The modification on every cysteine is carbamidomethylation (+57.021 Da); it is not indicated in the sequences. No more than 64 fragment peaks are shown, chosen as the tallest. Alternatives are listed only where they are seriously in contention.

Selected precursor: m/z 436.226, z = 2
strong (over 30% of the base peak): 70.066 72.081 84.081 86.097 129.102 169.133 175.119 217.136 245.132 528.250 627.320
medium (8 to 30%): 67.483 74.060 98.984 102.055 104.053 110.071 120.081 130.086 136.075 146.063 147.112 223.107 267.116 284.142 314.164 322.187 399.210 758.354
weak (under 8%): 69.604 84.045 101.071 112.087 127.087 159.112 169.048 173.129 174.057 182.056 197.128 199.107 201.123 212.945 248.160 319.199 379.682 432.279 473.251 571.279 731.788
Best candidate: LMVESHR (prob. 0.98)
Modifications: none; Formula: C36H62N12O11S; Monoisotopic mass: 870.4382 Da; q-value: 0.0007; Taxon: Homo sapiens; Order not fixed by the main ion series: S5-H6
Marked peaks: imm V at 72.08 | imm E-H2O at 84.05 | imm L/I at 86.10 | imm E at 102.06 | imm M at 104.05 | imm H at 110.07 | imm R-NH3 at 112.09 | y1 at 175.12 | a2 at 217.14 | b2 at 245.13 | y5++ at 314.16 | y6++ at 379.68 | y3 at 399.21 | y4 at 528.25 | y5 at 627.32 | y6 at 758.35

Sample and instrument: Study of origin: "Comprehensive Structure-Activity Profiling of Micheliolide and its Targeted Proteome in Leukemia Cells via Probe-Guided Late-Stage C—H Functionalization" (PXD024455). Biological source: Homo sapiens. Conditions of this sample: strain: M9-ENL1; material: cell lysate; extract: neutravidin pull-down with biotinylated micheliolide probe. Cleavage enzyme: trypsin. Precursors were fragmented using HCD; instrument: Q Exactive Plus.